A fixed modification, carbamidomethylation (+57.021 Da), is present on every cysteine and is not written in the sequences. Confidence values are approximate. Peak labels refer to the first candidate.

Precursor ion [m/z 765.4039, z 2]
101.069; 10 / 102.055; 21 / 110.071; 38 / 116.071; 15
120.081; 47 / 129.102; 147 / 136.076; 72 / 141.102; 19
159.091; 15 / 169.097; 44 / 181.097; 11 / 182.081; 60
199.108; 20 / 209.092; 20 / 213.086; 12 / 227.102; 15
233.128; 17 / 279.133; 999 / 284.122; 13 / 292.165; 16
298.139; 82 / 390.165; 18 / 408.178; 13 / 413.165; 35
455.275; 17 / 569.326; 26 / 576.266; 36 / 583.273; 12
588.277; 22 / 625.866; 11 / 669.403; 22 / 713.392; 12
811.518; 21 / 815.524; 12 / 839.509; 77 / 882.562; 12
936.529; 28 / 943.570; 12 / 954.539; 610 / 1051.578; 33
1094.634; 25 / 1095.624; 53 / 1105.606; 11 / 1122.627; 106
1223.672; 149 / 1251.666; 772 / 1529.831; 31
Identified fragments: 182.08 y1; 279.13 y2; 408.18 y3; 576.27 y5; 455.28 b5; 669.40 b7; 839.51 b9; 954.54 b10; 1122.63 b12; 1251.67 b13; 390.17 y3-H2O; 936.53 b10-H2O; 1105.61 b12-NH3; 101.07 a2; 811.52 a9; 1094.63 a12; 1223.67 a13; 141.10 int(PA-CO); 169.10 int(PA); 199.11 int(EP-CO); 209.09 int(EP-H2O); 213.09 int(DP); 227.10 int(EP); 284.12 int(DPA); 298.14 int(PAE); 413.17 int(DPAE); 102.06 imm. E; 136.08 imm. Y
Peptide: GAIGRITGLDPAEPY
How sure: secure
PTMs: none | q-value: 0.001 | Species: Mus musculus

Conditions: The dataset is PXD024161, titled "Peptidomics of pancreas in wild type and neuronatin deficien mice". The sample was taken from Mus musculus. Experimental condition: material: pancreas; extract: peptides, guanidine HCl extraction and solid phase extraction, reduced and alkylated. Proteolytic digestion was not part of the sample preparation. The instrument in this experiment was Q Exactive.